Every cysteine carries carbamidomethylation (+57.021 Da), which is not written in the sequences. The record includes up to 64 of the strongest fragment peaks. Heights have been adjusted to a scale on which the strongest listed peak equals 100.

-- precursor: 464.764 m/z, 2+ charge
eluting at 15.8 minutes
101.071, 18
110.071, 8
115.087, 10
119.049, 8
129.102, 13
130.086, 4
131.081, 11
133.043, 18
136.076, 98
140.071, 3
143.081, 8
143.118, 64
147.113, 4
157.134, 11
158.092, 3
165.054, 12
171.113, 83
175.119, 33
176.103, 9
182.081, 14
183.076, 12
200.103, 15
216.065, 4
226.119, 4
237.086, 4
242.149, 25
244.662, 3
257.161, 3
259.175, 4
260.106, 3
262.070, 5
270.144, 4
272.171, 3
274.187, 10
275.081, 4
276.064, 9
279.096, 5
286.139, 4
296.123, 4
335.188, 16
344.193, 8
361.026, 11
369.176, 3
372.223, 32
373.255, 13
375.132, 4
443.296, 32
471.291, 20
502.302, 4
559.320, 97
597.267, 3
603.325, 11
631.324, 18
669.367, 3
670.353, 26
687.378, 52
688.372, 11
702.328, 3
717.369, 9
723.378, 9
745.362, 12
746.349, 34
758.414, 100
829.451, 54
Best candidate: VAAQGEVVR
Conf.: 0.99
Modified residues: none; Calculated monoisotopic mass: 927.5138 Da; Species: Mus musculus; Precursor neutral mass: 927.513 Da
Fragment matches:
  758.414 y7
  559.320 y5
  171.113 b2
  143.118 a2
  829.451 y8
  687.378 y6
  175.119 y1
  670.353 y6-NH3
  242.149 b3
  101.071 Imm-Q
  335.188 y6-H2O²⁺
  200.103 int(AQ)
  373.255 y3
  274.187 y2
  115.087 int(AA-CO)
  143.081 int(AA)
  344.193 y6²⁺
  286.139 int(GEV)
  502.302 y4
  669.367 y6-H2O
  158.092 y1-NH3
  257.161 y2-NH3

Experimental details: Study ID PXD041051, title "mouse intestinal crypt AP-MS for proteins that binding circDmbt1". The sample was prepared from Mus musculus. Sample conditions: material: intestinal crypt protein extract; treatment: control RNA probe pull-down; extract: biotin RNA probe pull-down eluate. The peptides result from digestion with trypsin. Instrument: Q Exactive, HCD.